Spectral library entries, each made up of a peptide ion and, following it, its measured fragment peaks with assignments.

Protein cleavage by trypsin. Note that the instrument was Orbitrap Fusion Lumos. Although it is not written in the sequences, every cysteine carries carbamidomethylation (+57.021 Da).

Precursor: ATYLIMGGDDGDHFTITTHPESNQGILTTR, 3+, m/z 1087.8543
110.071|8.2 <H immonium>
136.075|34.5 <Y immonium>
155.081|1.8 <b_2-18>
173.091|2.6 <b_2>
175.119|4.5 <y_1>
199.179|2.8 <LI-28 internal>
217.136|1.6
227.174|2.4 <LI internal>
237.123|2.2 <TY-28 internal>
249.159|7.4 <YL-28 internal>
265.119|3.3 <TY internal>
268.164|2.0
277.154|10.9 <YL internal>
285.133|1.4 <HF internal>
310.113|1.7 <GDH internal>
318.144|65.5 <b_3-18>
336.110|1.6
336.155|27.8 <b_3>
360.191|1.5 <y_3-17>
377.215|3.4 <y_3>
378.204|6.2 <TYL internal>
390.238|2.2 <YLI internal>
404.219|2.0
421.243|13.6 <a_4>
431.228|5.4 <b_4-18>
449.172|1.6
449.239|28.2 <b_4>
490.296|5.9 <y_4>
534.331|2.9 <a_5>
544.313|1.9 <b_5-18>
562.321|3.8 <b_5>
600.319|1.6
626.209|2.3
653.302|1.4
654.214|4.6
660.403|6.5 <y_6>
677.347|1.9
683.346|1.5
757.252|2.0
773.285|2.4
785.255|5.3
788.457|3.5 <y_7>
801.276|4.5
838.405|1.7
857.393|2.1
870.350|1.8
884.312|1.7
898.327|1.8
901.082|1.7
902.326|3.4
902.507|3.8 <y_8>
904.321|3.8
914.304|1.7
932.320|4.8
989.541|13.0 <y_9>
997.404|2.9
1015.388|5.1
1033.365|4.4
1045.395|2.0
1098.444|1.5
1104.536|1.5 <y_20-17(2+)>
1118.571|4.7 <y_10>
1129.453|2.2
1146.451|5.2
1171.564|4.6
1197.631|1.7 <y_11-18>
1198.613|3.0 <y_11-17>
1199.539|1.5
1215.631|100.0 <y_11>
1263.582|1.4
1277.606|1.6
1285.089|4.6 <y_24(2+)>
1336.580|2.0
1342.123|3.3
1342.589|3.4
1350.633|3.9 <y_25(2+)>
1352.686|19.6 <y_12>
1354.643|3.1
1355.606|1.4
1453.731|13.5 <y_13>
1464.205|1.5
1485.595|2.9
1554.781|19.8 <y_14>
1556.772|4.4
1667.863|5.3 <y_15>
1768.909|2.9 <y_16>
1769.899|3.5 <y_16 iso1>
1769.923|4.4 <y_16 iso1>
1915.986|8.2 <y_17>
2035.032|5.8 <y_18-18>
2053.045|24.0 <y_18>
2225.082|15.1 <y_20>
2340.133|6.2 <y_21>
2512.161|7.2 <y_23>
2551.160|5.2 <y_24-18>
2569.197|28.0 <y_24>
2684.204|3.6
2700.221|33.4 <y_25>
2796.265|2.6 <y_26-17>
2813.301|12.0 <y_26>
How sure: 99%